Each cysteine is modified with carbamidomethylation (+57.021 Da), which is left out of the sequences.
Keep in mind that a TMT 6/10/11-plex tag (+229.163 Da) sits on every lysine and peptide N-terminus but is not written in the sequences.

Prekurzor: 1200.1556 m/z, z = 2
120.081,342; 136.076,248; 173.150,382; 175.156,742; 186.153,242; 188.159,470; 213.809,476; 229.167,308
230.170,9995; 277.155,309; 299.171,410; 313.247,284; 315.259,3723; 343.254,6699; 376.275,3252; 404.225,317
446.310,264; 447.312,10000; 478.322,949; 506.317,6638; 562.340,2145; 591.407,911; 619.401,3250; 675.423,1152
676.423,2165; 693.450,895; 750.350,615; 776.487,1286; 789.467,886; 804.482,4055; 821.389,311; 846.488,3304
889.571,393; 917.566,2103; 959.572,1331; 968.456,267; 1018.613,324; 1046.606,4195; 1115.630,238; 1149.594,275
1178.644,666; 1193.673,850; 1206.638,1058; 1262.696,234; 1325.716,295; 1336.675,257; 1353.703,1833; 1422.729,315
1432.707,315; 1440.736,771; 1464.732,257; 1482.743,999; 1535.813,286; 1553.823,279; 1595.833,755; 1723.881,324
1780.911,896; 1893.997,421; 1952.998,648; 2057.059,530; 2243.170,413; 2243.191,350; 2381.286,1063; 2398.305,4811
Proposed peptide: IYLGQLECFSLGNLDAK
Posterior probability: 99%
Chemical formula: C103[13C]8H177N23[15N]2O31S
Monoisotopic mass: 2398.2972 Da
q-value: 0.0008
Organism: Homo sapiens
Neutral mass: 2398.297 Da
Order not fixed by the main ion series: none
Peak identities: {"y2": 447.312, "intact tag": 230.170, "b1": 343.254, "b2": 506.317, "b7": 1046.606, "b5": 804.482, "a1": 315.259, "y6": 846.488, "y1": 376.275, "b3": 619.401, "b4": 676.423, "y3": 562.340, "b6": 917.566, "b9": 1353.703, "y7": 959.572, "a5": 776.487, "y4": 675.423, "b8": 1206.638, "y11": 1482.743, "a2": 478.322, "a3": 591.407, "y14": 1780.911, "y5": 789.467, "y9": 1193.673, "b10": 1440.736, "y12": 1595.833, "a8": 1178.644, "b15": 1952.998, "y16": 2057.059, "y15": 1893.997, "internal LGQ": 299.171, "a6": 889.571, "imm. F": 120.081, "a7": 1018.613, "y13": 1723.881, "b10-H2O": 1422.729, "internal YL": 277.155, "a9": 1325.716, "b11-H2O": 1535.813, "b11": 1553.823, "b9-NH3": 1336.675, "y11-H2O": 1464.732, "imm. Y": 136.076}

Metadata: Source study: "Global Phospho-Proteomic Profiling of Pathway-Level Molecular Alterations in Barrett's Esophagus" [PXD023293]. Sample organism: Homo sapiens. Sample details: material: esophageal biopsy; multiplexed: Barrett's esophagus, paired adjacent normal and non-Barrett's control biopsies. The digesting enzyme was trypsin. Instrument used: Q Exactive HF-X. Fragments with a clear isotope pattern were recalculated as singly charged ions.